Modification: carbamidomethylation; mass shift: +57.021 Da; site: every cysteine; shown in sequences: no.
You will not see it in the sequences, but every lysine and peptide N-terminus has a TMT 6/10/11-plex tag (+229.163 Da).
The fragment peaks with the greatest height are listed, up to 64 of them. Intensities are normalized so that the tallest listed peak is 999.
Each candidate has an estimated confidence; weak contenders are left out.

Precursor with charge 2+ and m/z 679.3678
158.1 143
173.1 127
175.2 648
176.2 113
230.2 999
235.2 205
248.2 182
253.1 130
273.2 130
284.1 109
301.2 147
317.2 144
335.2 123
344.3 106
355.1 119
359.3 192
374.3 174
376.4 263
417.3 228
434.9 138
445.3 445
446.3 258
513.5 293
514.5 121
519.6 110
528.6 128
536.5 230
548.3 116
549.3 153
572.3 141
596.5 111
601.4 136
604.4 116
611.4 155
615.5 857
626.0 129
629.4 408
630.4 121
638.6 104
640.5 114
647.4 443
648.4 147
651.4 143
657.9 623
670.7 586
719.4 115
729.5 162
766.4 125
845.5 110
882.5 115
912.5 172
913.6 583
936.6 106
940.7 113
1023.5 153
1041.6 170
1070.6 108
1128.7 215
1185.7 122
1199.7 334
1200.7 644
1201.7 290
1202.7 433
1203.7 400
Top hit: SGAPSPGEASLR
Conf.: very strong, 99%
Also possible: none found
Modified residues: only the fixed ones | Precursor error: +0.7 ppm | Cleavages seen: 7 of 11 | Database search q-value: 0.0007 | Source protein: Isoform 6 of Spermatogenesis-associated protein 13 (SPATA13, Q96N96-6) | Organism: Homo sapiens | Neutral mass: 1356.721 Da
Peaks accounted for: 175.2 y1; 446.3 y4; 729.5 y7; 913.6 y9; 1041.6 y11; 317.2 b1; 374.3 b2; 445.3 b3; 629.4 b5; 912.5 b8; 1070.6 b10; 158.1 y1-NH3; 1023.5 y11-H2O; 611.4 b5-H2O; 417.3 a3; 601.4 a5; 670.7 parent-H2O++; 630.4 b5 M+1

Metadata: The sample originates from Homo sapiens. The proteins were cleaved with trypsin. The instrument was Orbitrap Fusion, and the fragmentation method was HCD. Low-resolution MS/MS; allow 0.5 m/z on fragment masses.